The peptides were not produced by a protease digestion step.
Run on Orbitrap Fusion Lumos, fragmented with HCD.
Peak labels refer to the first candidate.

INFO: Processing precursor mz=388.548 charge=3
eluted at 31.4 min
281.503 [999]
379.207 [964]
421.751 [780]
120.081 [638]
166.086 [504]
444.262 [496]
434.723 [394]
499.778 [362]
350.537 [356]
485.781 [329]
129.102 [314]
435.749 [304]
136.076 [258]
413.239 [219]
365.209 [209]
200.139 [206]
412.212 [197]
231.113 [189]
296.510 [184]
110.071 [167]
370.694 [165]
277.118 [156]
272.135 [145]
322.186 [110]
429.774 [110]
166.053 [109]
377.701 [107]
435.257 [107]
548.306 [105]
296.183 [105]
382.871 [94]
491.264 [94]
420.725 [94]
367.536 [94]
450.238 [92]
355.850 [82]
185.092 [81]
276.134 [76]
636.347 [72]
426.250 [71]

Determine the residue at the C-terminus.
Phenylalanine, F.

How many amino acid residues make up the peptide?
Length: 9 residues.

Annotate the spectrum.
166.086	y1 +F
272.135	b2 +RD
322.186	b5^2+ +KSR
379.207	b6^2+ +N
435.749	b7^2+ +I
499.778	b8^2+ +Q
276.134	y2-H2O
277.118	y2-NH3
370.694	b6-NH3^2+
491.264	b8-NH3^2+
382.871	parent-NH3^3+
120.081	imm F

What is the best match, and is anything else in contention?
RDKSRNIQF 0.99

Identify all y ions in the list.
y1.

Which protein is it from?
Calcium-binding protein 39 (CAB39, Q9Y376), residues 264 to 272.

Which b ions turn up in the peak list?
b2, b5, b6, b7 and b8.

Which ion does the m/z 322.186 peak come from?
The annotation at m/z 322.186 is b5^2+, which stands for the first 5 residues (RDKSR), charge 2+.